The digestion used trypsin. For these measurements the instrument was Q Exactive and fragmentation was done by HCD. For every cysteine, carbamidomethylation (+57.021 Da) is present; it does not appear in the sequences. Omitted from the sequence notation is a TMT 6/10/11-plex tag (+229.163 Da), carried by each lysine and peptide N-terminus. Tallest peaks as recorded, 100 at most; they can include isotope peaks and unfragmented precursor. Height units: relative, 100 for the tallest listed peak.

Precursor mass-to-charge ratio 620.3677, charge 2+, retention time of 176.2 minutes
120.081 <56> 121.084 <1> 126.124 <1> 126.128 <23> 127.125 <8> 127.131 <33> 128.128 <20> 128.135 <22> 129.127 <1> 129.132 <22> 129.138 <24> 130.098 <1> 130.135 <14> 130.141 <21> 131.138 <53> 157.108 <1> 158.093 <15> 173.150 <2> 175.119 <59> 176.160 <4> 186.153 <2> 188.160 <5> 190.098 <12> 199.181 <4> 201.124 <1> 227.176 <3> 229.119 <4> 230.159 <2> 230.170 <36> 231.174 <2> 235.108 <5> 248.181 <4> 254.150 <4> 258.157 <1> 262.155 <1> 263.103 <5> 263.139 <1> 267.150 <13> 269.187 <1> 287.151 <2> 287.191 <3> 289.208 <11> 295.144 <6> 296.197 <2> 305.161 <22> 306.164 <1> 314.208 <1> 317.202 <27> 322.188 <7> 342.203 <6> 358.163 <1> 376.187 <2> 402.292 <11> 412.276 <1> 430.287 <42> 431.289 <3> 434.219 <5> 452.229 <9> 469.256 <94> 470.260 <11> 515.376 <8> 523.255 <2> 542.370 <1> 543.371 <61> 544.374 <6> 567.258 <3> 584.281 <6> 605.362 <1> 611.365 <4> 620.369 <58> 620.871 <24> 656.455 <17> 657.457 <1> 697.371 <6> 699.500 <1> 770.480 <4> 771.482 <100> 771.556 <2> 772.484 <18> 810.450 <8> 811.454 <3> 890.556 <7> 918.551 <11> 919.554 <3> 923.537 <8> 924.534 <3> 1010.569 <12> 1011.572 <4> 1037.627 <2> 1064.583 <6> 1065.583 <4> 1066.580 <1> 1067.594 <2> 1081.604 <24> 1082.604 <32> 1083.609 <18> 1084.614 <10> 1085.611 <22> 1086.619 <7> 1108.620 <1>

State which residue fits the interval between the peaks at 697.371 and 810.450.
Gap 113.079: leucine or isoleucine (L/I), residue mass 113.084.

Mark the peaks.
175.119,y1+
322.188,y2+
469.256,y3+
584.281,y4+
697.371,y5+
810.450,y6+
923.537,y7+
317.202,b1+
430.287,b2+
543.371,b3+
656.455,b4+
771.482,b5+
918.551,b6+
157.108,y1-H2O+
158.093,y1-NH3+
305.161,y2-NH3+
452.229,y3-NH3+
567.258,y4-NH3+
412.276,b2-H2O+
289.208,a1+
402.292,a2+
515.376,a3+
890.556,a6+
611.365,precursor-H2O++
620.369,precursor++
199.181,internal LL-CO
201.124,internal ID-CO
227.176,internal LL
229.119,internal ID
235.108,internal DF-CO
263.103,internal DF
267.150,internal FF-CO
295.144,internal FF
342.203,internal LID
376.187,internal IDF
523.255,internal IDFF
120.081,immonium F
230.170,cleaved tag
126.124,tag reporter
126.128,tag reporter
127.125,tag reporter
127.131,tag reporter
128.128,tag reporter
128.135,tag reporter
129.127,tag reporter
129.132,tag reporter
129.138,tag reporter
130.135,tag reporter
130.141,tag reporter
131.138,tag reporter
121.084,immonium F M+1
231.174,cleaved tag M+1
306.164,y2-NH3+ M+1
431.289,b2+ M+1
470.260,y3+ M+1
544.374,b3+ M+1
620.871,precursor++ M+1
657.457,b4+ M+1
772.484,b5+ M+1
811.454,y6+ M+1
919.554,b6+ M+1
924.534,y7+ M+1

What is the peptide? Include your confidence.
SLLIDFFR
Reliability: very strong, 99%

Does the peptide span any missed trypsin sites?
Zero missed sites.

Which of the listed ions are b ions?
b1, b2, b3, b4, b5 and b6.

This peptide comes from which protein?
Ribosome production factor 2 homolog (RPF2, Q9H7B2), residues 161 to 168.

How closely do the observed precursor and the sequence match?
The calculated m/z equals 620.3686; accordingly, the error equals -1.4 ppm.